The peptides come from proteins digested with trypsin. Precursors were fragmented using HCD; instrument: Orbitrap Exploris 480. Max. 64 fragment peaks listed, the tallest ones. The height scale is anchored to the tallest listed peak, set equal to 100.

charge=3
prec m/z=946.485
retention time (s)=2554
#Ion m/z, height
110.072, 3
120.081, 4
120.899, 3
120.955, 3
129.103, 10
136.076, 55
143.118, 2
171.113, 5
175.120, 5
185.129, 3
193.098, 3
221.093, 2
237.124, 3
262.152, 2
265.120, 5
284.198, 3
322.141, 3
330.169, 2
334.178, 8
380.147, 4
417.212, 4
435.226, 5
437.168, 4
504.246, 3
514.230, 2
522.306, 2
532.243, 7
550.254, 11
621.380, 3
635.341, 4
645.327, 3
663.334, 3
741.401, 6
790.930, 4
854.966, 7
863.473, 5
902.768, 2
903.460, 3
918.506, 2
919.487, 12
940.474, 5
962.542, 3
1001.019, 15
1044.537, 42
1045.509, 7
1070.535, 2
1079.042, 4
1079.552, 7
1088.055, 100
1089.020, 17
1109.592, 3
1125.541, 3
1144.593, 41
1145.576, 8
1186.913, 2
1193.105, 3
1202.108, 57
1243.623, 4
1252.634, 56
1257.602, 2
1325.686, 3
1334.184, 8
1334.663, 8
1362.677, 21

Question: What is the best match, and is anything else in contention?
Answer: LGYTDLSSYEQVRESFVNQVAYLR, 99%

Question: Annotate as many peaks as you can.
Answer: 120.081 imm(F), 136.076 imm(Y), 143.118 a(2)+, 171.113 b(2)+, 175.120 y(1)+, 193.098 internal-GY-CO, 221.093 internal-GY, 237.124 internal-YT-CO, 265.120 internal-YT, 322.141 internal-GYT, 330.169 internal-TDL, 334.178 b(3)+, 380.147 internal-YTD, 417.212 b(4)-H2O+, 435.226 b(4)+, 437.168 internal-GYTD, 522.306 y(4)+, 532.243 b(5)-H2O+, 550.254 b(5)+, 621.380 y(5)+, 635.341 a(6)+, 645.327 b(6)-H2O+, 663.334 b(6)+, 741.401 y(12)++, 790.930 y(13)++, 854.966 y(14)++, 863.473 y(7)+, 919.487 y(15)++, 940.474 parent-H2O+++, 962.542 y(8)+, 1001.019 y(16)++, 1044.537 y(17)++, 1079.042 y(18)-H2O++, 1079.552 y(18)-NH3++, 1088.055 y(18)++, 1144.593 y(19)++, 1193.105 y(20)-H2O++, 1202.108 y(20)++, 1243.623 y(21)-H2O++, 1252.634 y(21)++, 1325.686 y(11)+, 1362.677 y(23)++

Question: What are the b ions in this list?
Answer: b2, b3, b4, b5 and b6.